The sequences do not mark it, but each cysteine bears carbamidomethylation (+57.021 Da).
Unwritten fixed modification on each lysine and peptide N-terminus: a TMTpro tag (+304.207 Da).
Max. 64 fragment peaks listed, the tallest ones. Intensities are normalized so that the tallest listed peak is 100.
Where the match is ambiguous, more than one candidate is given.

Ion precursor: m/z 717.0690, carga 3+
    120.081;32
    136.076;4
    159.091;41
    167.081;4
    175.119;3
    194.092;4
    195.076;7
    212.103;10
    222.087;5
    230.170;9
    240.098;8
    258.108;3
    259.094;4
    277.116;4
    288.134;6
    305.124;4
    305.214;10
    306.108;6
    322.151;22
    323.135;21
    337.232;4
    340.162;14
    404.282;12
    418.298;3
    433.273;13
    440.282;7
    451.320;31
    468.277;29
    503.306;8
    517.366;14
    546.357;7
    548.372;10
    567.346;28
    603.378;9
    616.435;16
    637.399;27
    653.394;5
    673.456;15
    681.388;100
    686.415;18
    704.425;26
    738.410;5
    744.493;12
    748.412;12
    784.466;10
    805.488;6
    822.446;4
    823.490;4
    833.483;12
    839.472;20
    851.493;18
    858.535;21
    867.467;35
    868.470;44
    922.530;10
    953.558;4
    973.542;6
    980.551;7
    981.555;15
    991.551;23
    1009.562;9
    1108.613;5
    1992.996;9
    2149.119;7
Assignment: QIGTFASVEQFWK (confident)
Elemental formula: C89[13C]14H155N19[15N]4O26; Explained intensity: 33%; Cleavages seen: 10 of 12; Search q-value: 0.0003; Taxon: Mus musculus
Peaks accounted for:
120.081: F immonium
159.091: W immonium
305.214: whole tag
433.273: b1
451.320: y1
546.357: b2
603.378: b3
637.399: y2
686.415: b4-18
704.425: b4
784.466: y3
833.483: b5-18
851.493: b5
922.530: b6
991.551: b7-18
1009.562: b7

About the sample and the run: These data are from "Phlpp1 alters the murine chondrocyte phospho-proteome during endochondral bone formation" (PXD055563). Material from Mus musculus was analysed. Sample conditions: material: chondrocytes; extract: total protein (unenriched); fraction: 04. Digestion of the proteins employed trypsin. The spectra were recorded on Orbitrap Fusion Lumos.